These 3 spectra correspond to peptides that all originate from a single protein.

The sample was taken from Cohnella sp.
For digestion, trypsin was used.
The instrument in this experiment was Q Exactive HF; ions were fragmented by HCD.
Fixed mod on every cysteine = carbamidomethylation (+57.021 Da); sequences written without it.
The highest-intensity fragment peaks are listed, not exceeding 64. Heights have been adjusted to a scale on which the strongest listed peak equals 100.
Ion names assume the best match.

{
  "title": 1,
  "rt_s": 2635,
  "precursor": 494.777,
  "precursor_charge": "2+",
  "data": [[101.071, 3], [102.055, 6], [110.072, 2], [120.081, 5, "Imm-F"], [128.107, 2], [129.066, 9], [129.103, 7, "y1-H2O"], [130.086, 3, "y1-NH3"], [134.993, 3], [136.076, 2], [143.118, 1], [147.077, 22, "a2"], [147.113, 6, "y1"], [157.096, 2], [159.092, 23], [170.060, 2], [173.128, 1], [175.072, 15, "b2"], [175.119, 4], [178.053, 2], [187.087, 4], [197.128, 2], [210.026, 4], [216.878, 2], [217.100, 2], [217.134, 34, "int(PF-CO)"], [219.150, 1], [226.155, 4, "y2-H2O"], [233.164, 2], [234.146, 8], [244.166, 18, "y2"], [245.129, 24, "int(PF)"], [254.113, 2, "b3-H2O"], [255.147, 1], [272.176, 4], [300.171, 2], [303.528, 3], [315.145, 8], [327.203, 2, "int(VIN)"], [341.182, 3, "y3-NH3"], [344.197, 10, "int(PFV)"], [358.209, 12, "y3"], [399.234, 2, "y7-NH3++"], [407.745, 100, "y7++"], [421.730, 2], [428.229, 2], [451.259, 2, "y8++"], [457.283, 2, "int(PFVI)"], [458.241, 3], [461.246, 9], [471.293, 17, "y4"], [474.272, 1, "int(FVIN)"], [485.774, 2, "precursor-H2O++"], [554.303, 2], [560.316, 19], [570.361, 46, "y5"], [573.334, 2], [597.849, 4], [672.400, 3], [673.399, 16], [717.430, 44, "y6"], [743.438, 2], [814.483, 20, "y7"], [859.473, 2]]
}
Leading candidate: SSPFVINPK
Assignment confidence: confident
Competing matches: none in contention

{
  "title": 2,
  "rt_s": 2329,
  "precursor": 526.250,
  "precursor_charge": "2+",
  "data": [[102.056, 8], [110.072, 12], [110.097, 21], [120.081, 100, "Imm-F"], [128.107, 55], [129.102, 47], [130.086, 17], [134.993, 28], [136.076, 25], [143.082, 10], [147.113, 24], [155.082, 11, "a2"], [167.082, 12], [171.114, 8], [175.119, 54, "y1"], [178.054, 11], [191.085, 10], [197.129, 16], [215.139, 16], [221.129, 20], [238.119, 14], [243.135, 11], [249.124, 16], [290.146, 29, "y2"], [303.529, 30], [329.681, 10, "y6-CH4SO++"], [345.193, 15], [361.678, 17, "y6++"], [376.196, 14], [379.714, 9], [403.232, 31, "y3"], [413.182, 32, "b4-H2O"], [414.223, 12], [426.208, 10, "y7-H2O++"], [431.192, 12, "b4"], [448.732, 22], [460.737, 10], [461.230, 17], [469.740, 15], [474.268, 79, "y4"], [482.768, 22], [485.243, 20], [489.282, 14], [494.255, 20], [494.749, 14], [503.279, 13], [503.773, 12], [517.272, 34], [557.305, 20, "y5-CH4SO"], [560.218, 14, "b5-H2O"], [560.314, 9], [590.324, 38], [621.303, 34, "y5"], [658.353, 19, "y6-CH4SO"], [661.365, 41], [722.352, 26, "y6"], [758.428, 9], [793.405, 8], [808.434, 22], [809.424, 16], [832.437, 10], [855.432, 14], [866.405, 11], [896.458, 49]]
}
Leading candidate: [Gln->pyro-Glu]-QAFTM[Oxidation]AIDR
Assignment confidence: confident
Competing matches: none in contention

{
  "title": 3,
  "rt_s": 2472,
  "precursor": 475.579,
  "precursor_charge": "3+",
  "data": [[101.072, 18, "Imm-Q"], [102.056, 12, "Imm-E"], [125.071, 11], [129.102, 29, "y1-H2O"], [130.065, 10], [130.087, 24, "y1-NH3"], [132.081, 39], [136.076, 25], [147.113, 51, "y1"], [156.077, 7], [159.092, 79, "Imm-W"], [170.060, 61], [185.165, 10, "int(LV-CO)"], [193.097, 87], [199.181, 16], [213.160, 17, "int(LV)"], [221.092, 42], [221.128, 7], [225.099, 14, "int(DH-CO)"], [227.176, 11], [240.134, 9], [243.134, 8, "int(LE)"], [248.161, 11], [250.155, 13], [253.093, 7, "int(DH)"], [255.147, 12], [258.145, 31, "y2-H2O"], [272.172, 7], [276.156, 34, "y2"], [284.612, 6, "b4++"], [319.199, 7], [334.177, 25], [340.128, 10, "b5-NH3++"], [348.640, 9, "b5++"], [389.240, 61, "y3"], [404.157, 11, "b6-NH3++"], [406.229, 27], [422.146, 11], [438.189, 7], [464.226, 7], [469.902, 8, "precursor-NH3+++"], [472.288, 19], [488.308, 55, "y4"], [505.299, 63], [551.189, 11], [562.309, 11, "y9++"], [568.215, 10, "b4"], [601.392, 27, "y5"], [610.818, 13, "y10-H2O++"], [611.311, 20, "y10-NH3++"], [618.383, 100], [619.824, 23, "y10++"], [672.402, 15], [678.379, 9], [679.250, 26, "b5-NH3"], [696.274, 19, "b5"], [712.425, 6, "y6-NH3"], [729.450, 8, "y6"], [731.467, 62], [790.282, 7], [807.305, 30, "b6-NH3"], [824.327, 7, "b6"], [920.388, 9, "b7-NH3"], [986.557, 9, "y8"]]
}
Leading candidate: WDHEQQLVLEK
Assignment confidence: confident
Competing matches: none in contention

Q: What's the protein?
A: Peptide ABC transporter substrate-binding protein (KB449_21935, A0ABT6TL90, Cohnella hashimotonis).

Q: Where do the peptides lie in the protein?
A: WDHEQQLVLEK (245-255), QAFTMAIDR (337-345), SSPFVINPK (535-543).

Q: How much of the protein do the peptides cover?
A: Of the 565 residues in the protein, the peptides cover 29, or 5%.